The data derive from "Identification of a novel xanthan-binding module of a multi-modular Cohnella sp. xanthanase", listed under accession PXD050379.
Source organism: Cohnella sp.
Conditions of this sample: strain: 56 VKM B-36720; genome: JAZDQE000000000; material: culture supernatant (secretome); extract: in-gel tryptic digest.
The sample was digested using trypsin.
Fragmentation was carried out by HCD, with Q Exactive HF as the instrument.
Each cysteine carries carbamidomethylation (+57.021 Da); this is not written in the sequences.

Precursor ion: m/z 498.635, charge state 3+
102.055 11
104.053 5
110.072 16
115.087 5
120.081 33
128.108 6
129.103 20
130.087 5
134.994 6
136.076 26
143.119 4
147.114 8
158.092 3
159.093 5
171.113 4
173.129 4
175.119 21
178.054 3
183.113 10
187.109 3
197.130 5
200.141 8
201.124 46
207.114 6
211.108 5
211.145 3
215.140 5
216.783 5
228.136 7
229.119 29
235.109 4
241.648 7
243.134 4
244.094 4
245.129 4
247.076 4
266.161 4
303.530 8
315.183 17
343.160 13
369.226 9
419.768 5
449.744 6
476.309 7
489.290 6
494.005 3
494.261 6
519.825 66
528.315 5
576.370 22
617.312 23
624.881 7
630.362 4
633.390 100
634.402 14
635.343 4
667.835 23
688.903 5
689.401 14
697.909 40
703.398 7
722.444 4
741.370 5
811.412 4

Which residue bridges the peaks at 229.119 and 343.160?
The two peaks differ by 114.041; this matches asparagine (N), residue mass 114.043.

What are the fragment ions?
| m/z | ion |
|---|---|
| 633.39 | y11^2 |
| 519.83 | y9^2 |
| 201.12 | a2 |
| 697.91 | y12^2 |
| 229.12 | b2 |
| 576.37 | y10^2 |
| 175.12 | y1 |
| 689.40 | y12-NH3^2 |
| 343.16 | b3 |
| 102.06 | imm E |
| 369.23 | y3 |
| 200.14 | NI-CO internal |
| 624.88 | y11-NH3^2 |
| 476.31 | y8^2 |
| 228.14 | NI internal |
| 215.14 | TL internal |
| 688.90 | y12-H2O^2 |
| 211.11 | b2-H2O |
| 419.77 | y7^2 |
| 197.13 | TL-H2O internal |
| 244.09 | EN internal |
| 158.09 | y1-NH3 |

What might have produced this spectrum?
VENISIVTLRPPR
Estimated confidence: 99%
Alternative assignments: none close

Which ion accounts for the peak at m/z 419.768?
The m/z 419.768 peak is y7^2, meaning the last 7 residues (VTLRPPR), charge 2+.